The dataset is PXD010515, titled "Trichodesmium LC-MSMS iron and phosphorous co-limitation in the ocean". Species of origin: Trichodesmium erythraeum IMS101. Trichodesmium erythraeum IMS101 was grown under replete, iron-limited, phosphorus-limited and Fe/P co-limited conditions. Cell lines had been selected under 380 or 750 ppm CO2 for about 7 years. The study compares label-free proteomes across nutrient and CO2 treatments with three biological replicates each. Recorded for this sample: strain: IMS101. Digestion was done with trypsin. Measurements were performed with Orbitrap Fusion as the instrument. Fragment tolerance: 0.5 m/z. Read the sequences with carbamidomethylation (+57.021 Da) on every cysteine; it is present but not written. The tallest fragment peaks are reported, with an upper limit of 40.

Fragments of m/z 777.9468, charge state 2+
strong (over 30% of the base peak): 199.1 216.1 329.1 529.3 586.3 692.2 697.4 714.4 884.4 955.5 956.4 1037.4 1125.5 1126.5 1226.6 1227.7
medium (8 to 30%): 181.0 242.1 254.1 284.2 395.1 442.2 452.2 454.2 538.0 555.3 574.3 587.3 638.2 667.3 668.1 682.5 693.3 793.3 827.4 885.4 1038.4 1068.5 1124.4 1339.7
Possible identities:
1. SQLTGIAGLQGPTIAK (99%)
Calculated monoisotopic mass: 1553.8777 Da
Bond coverage: 10 of 15
Protein match: ATP phosphoribosyltransferase (hisG, Q118Q1)
Location: 263-278
Taxon: Trichodesmium erythraeum
Fragment assignments:
- b2, 216.1
- y10, 955.5
- y9, 884.4
- y12, 1125.5
- y6, 586.3
- y7-17, 697.4
- y13, 1226.6
- b3, 329.1
- y12 M+1, 1126.5
- y5, 529.3
- y7, 714.4
- y10 M+1, 956.4
- b2-17, 199.1
- y13 M+1, 1227.7
- y9 M+1, 885.4
- y14, 1339.7
- y6 M+1, 587.3
- y11, 1068.5
- y8, 827.4